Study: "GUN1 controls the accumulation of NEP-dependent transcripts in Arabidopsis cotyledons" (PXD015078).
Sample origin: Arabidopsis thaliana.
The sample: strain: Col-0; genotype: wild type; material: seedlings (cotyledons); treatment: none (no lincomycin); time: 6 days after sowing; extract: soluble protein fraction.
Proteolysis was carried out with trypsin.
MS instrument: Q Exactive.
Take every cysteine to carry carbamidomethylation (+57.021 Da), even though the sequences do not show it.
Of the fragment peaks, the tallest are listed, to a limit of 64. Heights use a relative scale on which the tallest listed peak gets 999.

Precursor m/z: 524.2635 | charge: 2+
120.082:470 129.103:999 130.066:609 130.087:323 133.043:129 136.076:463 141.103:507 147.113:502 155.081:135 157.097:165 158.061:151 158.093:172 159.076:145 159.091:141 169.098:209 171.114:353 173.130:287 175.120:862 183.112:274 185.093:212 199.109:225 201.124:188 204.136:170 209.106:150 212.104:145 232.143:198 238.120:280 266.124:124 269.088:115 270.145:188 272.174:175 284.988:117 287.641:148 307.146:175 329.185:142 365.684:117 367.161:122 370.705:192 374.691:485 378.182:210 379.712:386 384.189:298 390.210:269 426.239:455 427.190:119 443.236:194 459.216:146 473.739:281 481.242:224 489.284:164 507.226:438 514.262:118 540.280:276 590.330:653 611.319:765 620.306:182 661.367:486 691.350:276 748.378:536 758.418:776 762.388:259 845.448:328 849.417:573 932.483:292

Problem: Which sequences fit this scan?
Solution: TPSAALEACK - 0.99

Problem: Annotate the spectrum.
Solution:
mz,ion
147.113,y1
307.146,y2
378.182,y3
507.226,y4
620.306,y5
691.350,y6
762.388,y7
849.417,y8
473.739,y9++
199.109,b2
129.103,y1-H2O
130.087,y1-NH3
171.114,a2
133.043,imm C(cam)

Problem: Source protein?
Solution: (thale cress) hypothetical protein (AT9943_LOCUS19757, A0A7G2FCN3), residues 296 to 305 (not unique: other genes encoding it, 2).

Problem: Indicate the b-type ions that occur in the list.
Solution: b2.

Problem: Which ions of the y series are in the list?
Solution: y1, y2, y3, y4, y5, y6, y7, y8 and y9.

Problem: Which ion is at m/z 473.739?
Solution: The peak at m/z 473.739 belongs to y9++, i.e. the last 9 residues (PSAALEACK), charge 2+.